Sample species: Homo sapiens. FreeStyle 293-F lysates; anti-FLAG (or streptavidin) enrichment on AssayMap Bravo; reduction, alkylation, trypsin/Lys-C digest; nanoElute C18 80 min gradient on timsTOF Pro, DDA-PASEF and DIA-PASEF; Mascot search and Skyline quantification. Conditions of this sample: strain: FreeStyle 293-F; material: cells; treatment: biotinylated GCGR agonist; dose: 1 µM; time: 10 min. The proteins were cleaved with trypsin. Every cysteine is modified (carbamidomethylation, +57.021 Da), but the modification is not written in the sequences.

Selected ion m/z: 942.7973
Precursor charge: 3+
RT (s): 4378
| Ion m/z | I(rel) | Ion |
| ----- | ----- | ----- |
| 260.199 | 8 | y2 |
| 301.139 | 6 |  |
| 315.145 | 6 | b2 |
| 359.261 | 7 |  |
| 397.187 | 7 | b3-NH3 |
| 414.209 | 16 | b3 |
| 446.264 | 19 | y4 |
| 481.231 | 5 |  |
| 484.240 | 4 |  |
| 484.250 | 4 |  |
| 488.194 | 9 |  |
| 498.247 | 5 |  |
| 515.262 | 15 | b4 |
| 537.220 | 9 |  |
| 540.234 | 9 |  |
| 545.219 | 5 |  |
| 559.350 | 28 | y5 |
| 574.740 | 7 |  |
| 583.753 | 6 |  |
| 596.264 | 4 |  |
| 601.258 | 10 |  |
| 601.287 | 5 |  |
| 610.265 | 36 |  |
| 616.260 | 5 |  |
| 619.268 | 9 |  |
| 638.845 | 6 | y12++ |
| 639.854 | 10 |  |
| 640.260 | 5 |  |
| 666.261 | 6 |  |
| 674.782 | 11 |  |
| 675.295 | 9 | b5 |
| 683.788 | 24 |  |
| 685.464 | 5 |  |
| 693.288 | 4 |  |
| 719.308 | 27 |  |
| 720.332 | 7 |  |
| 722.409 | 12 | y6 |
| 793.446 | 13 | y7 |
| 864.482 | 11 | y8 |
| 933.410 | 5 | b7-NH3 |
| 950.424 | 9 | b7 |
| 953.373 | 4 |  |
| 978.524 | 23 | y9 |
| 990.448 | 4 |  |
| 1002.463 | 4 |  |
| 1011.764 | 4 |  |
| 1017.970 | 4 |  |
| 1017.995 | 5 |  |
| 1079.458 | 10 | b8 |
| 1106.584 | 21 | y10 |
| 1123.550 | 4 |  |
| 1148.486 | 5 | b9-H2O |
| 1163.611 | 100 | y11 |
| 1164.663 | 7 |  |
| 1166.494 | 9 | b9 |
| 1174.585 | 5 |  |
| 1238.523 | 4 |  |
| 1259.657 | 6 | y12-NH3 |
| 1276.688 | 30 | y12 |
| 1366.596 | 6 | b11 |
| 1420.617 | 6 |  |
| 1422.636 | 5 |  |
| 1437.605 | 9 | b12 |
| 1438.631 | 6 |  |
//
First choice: QWVTCFQESAEAILGQNAAYLGELK
How sure: high, 99%
Lower-ranked matches: none close
Mass error: +0.2 ppm
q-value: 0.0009
Protein match: Replication protein A 70 kDa DNA-binding subunit (RPA1, P27694)
Taxon: Homo sapiens
Precursor neutral mass: 2825.370 Da
Residues the ladder does not order: Q1-W2, F6-Q7, A10-E11, G22-E23, L24-K25